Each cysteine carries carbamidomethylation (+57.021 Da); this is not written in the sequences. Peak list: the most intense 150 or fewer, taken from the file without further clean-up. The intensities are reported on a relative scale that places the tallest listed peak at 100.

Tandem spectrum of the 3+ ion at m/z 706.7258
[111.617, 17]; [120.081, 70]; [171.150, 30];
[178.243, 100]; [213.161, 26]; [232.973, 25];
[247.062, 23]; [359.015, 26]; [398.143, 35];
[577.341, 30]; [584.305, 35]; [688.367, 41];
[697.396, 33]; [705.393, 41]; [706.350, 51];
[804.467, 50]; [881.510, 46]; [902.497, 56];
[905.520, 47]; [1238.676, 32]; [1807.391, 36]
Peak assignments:
mz,ion
577.34,y5
804.47,y7 +VQ
905.52,y8 +T
213.16,b2 +VL
584.31,b5 +DQQ
697.40,b6 +I
881.51,b8 +AL
688.37,y6-NH3
120.08,imm. F
Rank 1: VLDQQIALFGQTVQGLLM(ox)K - 90%
Modifications: oxidation on M18; Theoretical neutral mass: 2117.1555 Da; Matched intensity: 44%; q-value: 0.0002

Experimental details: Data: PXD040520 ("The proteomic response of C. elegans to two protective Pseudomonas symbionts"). Derived from Caenorhabditis elegans. About 1,500 worms per replicate were lysed with SDS/guanidinium buffer, sonicated with glass beads, reduced, alkylated and digested by SP3. Label-free DDA HCD nanoLC-MS/MS used a 2 h gradient on a 50 cm C18 column with an Orbitrap Fusion Lumos. The sample: material: whole body; genotype: wild type; treatment: Pseudomonas lurida MYb11; time: 12 h post L4 (young adult); medium: peptone-free medium plates. Digestion was done with trypsin. The measurements used Orbitrap Fusion Lumos as the mass spectrometer and HCD for fragmentation.